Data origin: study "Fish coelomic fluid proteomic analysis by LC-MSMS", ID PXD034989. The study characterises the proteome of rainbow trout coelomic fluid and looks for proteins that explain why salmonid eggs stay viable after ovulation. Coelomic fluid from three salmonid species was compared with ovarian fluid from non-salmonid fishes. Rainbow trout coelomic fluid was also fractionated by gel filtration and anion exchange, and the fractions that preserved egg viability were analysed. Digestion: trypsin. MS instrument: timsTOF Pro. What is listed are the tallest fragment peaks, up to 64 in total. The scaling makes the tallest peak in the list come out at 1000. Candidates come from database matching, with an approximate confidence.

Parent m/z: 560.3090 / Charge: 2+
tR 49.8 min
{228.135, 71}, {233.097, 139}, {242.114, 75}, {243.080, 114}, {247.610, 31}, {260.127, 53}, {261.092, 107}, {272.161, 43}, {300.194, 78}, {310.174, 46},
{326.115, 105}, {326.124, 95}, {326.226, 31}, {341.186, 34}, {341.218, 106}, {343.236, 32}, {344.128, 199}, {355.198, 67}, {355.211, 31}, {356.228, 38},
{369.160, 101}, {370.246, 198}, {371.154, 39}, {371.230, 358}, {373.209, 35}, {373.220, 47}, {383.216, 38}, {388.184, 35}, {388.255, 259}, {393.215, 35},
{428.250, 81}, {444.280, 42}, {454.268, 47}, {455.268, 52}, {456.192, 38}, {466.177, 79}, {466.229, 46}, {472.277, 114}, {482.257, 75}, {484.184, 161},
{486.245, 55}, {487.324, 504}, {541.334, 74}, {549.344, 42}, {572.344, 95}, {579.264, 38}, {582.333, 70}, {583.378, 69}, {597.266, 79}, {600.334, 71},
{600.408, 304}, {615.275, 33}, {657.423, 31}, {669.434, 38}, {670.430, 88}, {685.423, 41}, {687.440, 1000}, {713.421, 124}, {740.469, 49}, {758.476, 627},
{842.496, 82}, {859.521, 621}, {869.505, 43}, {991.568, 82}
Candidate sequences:
- EMTASLVQLK | confident, 99%
Molecular formula: C48H86N12O16S; Precursor error: +2.6 ppm; Explained intensity: 67%; Backbone bonds with an ion: 6 of 9
Explained peaks: [(228.135, "internal VQ"), (233.097, "a2"), (243.080, "b2-H2O"), (261.092, "b2"), (272.161, "internal ASL"), (300.194, "internal SLV"), (341.218, "internal LVQ"), (344.128, "b3-H2O"), (370.246, "y3-H2O"), (371.230, "y3-NH3"), (373.209, "internal TASL"), (388.255, "y3"), (428.250, "internal SLVQ"), (487.324, "y4"), (583.378, "y5-NH3"), (600.408, "y5"), (615.275, "b6-H2O"), (669.434, "y6-H2O"), (687.440, "y6"), (740.469, "y7-H2O"), (758.476, "y7"), (842.496, "y8-NH3"), (859.521, "y8")]